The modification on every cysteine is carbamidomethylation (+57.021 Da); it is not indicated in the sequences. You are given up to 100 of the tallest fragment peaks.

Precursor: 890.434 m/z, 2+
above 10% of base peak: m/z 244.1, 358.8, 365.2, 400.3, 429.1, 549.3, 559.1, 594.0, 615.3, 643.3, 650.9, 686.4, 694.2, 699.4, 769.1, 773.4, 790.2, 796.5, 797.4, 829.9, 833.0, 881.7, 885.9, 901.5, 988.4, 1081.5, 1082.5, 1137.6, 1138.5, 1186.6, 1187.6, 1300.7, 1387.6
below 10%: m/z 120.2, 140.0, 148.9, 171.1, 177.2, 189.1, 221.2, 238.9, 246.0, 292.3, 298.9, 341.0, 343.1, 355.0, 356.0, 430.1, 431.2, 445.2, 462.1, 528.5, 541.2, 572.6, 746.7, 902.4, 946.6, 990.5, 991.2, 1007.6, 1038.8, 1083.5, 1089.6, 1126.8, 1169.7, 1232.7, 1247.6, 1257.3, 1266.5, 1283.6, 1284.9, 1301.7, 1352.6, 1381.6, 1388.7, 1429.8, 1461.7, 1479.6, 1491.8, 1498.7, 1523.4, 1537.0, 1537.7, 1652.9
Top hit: STGFSNPTSQSASQRPK (firm, 99%)
Theoretical neutral mass: 1778.8547 Da; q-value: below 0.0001; Protein's organism: Mus musculus
What each peak is:
mz,ion
881.7,precursor-H2O^2
1186.6,y11
796.5,y15^2
594.0,y11^2
1187.6,y11+i
773.4,y7
650.9,y12^2
694.2,y13^2
1300.7,y12
988.4,y9
244.1,y2
615.3,y5
901.5,y8
400.3,y3
365.2,a4
1387.6,y13
769.1,b15^2
686.4,y6
462.1,b5-H2O
528.5,y4
1388.7,y13+i
1089.6,y10
1301.7,y12+i
902.4,y8+i
1169.7,y11-NH3
246.0,b3
189.1,b2
171.1,b2-H2O
1352.6,a14
1283.6,y12-NH3
120.2,imm(F)

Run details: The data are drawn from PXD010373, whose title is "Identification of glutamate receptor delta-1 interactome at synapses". The biological source of the sample is Mus musculus. The sample: strain: Swiss; material: brain synaptic membrane fraction; time: postnatal day 15; extract: immunoprecipitation, on-bead tryptic digest. Peptides were generated by digestion with trypsin. Instrument: Orbitrap Fusion Lumos; fragmentation: HCD. Fragment m/z values are accurate only to about 0.5.